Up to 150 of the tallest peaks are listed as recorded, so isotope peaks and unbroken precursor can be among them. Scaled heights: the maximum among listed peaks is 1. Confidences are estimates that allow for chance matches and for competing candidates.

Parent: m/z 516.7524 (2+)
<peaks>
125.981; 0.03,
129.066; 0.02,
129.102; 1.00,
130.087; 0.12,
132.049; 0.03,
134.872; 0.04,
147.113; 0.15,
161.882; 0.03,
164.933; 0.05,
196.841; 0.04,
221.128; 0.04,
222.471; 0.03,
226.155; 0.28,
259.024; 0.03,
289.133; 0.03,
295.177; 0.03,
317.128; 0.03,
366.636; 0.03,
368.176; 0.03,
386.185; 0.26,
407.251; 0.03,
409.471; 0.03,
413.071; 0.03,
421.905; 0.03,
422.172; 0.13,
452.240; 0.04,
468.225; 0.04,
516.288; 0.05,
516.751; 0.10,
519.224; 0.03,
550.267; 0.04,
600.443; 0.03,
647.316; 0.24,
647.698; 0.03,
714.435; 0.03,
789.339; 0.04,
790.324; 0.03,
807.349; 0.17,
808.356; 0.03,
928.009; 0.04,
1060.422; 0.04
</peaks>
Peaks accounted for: 147.113 = y1, 422.172 = y3, 550.267 = y4, 647.316 = y5, 807.349 = y6, 468.225 = y7^2, 226.155 = b2, 386.185 = b3, 129.102 = y1-H2O, 130.087 = y1-NH3, 789.339 = y6-H2O, 790.324 = y6-NH3, 368.176 = b3-H2O, 516.751 = precursor^2, 289.133 = internal-KC[+57.0215], 808.356 = y6 isotope
Likeliest peptide: PKC[+57.0215]PKC[+57.0215]DK, confident
Elemental formula: C42H73N13O13S2; Monoisotopic mass: 1031.4892 Da; Explained intensity: 77%; Backbone bonds with an ion: 6 of 7; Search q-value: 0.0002; Protein's organism: Mus musculus; Precursor neutral mass: 1031.490 Da

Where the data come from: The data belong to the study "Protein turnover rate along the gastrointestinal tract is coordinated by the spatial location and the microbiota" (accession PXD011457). The specimen is from Mus musculus. Recorded for this sample: fraction: SAX fraction pH 11. Protease: trypsin. Fragmented using HCD.